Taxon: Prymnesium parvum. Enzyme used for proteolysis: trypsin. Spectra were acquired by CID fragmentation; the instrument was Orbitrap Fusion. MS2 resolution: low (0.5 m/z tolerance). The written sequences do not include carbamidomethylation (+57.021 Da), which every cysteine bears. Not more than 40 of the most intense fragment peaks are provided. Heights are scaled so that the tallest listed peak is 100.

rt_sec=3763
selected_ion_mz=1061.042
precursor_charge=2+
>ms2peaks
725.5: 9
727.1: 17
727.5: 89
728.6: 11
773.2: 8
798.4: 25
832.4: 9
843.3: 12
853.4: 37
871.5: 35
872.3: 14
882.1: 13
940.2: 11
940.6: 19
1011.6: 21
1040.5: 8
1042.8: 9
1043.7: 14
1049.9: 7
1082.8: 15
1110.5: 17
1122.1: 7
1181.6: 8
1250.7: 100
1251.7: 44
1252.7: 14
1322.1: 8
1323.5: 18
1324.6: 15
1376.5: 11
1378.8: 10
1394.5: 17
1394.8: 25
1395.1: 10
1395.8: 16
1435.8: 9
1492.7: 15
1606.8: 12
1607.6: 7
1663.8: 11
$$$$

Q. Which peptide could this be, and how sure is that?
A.
#1 AGVMVGGGGGGAPAAAAAAPAAGAAAAK (near certain, 99%)

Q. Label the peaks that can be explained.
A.
y9+: 727.5
y10+: 798.4
y12+: 940.6
y13+: 1011.6
y14+: 1082.8
y16+: 1250.7
y18+: 1378.8
y19+: 1435.8
y20+: 1492.7
y22+: 1606.8
y23+: 1663.8
y23++: 832.4
y24++: 882.1
b12+: 871.5
b15+: 1110.5
b16+: 1181.6
b18+: 1323.5
b19+: 1394.8
b10-H2O+: 725.5
b12-H2O+: 853.4
y9+ 13C: 728.6
b12+ 13C: 872.3
y16+ 13C: 1251.7
b18+ 13C: 1324.6
y22+ 13C: 1607.6